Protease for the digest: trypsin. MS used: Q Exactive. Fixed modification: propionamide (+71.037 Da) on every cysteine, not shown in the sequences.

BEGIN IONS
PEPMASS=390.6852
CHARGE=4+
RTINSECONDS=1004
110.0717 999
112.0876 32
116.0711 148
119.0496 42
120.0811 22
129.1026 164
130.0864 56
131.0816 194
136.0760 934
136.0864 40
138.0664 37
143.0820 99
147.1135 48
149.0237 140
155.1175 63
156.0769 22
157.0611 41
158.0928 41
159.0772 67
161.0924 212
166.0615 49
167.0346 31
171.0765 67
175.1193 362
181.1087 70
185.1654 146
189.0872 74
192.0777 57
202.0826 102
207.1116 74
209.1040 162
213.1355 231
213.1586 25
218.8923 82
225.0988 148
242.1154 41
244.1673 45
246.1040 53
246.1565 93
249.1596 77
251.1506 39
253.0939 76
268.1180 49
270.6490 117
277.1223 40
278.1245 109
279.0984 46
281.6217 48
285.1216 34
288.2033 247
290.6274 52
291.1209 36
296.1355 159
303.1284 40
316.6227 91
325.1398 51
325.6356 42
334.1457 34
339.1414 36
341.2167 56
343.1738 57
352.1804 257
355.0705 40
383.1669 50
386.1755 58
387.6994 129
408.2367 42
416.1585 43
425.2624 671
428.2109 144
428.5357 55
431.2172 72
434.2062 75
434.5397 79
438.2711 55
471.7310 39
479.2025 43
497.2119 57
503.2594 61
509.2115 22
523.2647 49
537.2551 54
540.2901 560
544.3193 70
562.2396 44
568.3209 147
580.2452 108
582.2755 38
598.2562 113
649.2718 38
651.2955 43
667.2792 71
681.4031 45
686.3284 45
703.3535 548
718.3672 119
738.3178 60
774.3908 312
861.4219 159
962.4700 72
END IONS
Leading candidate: TSAHSNTSAYDHLR
Chance of being right: 99%
Elemental formula: C64H98N22O24
Theoretical neutral mass: 1558.7124 Da
Precursor error: -0.5 ppm
Intensity explained: 71%
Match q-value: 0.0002
Precursor neutral mass: 1558.712 Da
Annotated peaks: imm. H at 110.0717, imm. Y at 136.0760, y3+ at 425.2624, y4+ at 540.2901, y5+ at 703.3535, y1+ at 175.1193, y6+ at 774.3908, y5++ at 352.1804, y2+ at 288.2033, y3++ at 213.1355, a2+ at 161.0924, int(SA-CO) at 131.0816, int(AH) at 209.1040, int(SAH) at 296.1355, y7+ at 861.4219, int(HS) at 225.0988, y6++ at 387.6994, y4++ at 270.6490, b6+ at 598.2562, int(SAH-H2O) at 278.1245, b6-H2O+ at 580.2452, int(SN) at 202.0826, y11+++ iso1 at 434.5397, int(DH) at 253.0939, y11+++ at 434.2062, b2+ at 189.0872, y8+ at 962.4700, y7++ at 431.2172, int(AH-CO) at 181.1087, b2-H2O+ at 171.0765, int(SA) at 159.0772, y5-H2O++ at 343.1738, b6-H2O++ at 290.6274, int(SAHS) at 383.1669, y4-NH3+ at 523.2647, int(YD) at 279.0984, y12++ at 686.3284, int(YDH) at 416.1585, y3-NH3+ at 408.2367, b3-H2O+ at 242.1154, y1-NH3+ at 158.0928, int(SNT) at 303.1284, int(HL) at 251.1506, y10++ at 582.2755, b6-NH3++ at 291.1209, int(HSN) at 339.1414, int(SNT-H2O) at 285.1216, imm. R-NH3 at 112.0876